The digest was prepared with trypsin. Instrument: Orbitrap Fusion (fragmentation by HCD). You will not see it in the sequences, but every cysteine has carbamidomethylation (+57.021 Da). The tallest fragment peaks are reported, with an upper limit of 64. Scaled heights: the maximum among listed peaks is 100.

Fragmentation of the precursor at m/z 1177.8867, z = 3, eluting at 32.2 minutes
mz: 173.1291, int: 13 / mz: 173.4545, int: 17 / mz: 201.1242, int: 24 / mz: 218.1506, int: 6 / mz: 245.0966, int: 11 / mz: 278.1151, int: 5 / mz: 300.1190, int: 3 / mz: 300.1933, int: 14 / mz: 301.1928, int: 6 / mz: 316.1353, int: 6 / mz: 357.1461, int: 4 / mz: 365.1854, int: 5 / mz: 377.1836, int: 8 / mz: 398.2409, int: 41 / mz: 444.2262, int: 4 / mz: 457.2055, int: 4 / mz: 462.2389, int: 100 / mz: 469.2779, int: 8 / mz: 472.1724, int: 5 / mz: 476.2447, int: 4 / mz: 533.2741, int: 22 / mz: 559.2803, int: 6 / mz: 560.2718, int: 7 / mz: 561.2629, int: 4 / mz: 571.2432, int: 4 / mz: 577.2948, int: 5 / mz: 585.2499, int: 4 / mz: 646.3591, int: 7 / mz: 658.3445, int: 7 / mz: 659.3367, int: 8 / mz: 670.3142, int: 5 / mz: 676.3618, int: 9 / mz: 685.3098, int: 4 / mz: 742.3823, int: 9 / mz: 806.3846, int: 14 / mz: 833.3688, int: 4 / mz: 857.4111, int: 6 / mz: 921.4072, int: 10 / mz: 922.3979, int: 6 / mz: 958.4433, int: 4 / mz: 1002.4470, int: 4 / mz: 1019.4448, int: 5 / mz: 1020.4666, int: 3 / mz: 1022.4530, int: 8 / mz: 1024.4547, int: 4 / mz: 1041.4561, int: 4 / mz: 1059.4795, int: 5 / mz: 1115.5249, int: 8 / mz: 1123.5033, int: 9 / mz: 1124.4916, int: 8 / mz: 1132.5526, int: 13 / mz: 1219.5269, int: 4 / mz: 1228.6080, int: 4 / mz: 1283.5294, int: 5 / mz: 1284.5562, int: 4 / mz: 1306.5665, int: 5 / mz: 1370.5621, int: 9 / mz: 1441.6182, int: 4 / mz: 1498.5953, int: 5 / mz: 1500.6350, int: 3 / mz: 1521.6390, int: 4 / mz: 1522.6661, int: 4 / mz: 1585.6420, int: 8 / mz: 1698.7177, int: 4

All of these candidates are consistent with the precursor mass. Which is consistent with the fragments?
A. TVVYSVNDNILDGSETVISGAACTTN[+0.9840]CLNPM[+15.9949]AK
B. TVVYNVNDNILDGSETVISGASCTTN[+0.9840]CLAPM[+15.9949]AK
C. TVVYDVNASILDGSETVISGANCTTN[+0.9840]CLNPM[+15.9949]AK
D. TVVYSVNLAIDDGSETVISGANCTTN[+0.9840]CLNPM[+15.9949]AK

Answer: B
In terms of matched b and y ions, the counts are 5 for A, 19 for B, 5 for C and 5 for D.

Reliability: firm
Peak assignments: 462.2389 (y4); 201.1242 (b2); 533.2741 (y5); 300.1933 (b3); 806.3846 (y7); 1132.5526 (b10); 173.1291 (a2); 921.4072 (y8); 1370.5621 (y12); 742.3823 (y7-CH4SO); 676.3618 (b6); 1123.5033 (y10); 659.3367 (b6-NH3); 1585.6420 (y15); 1022.4530 (y9); 1115.5249 (b10-NH3); 560.2718 (b5-NH3); 658.3445 (b6-H2O); 646.3591 (y6); 857.4111 (y8-CH4SO); 218.1506 (y2); 559.2803 (b5-H2O); 1498.5953 (y14); 365.1854 (y3); 577.2948 (b5); 1306.5665 (y12-CH4SO); 1283.5294 (y11); 1228.6080 (b11-NH3); 444.2262 (y4-H2O); 1002.4470 (b9-NH3); 476.2447 (int VVYN); 1441.6182 (y13); 1698.7177 (y16)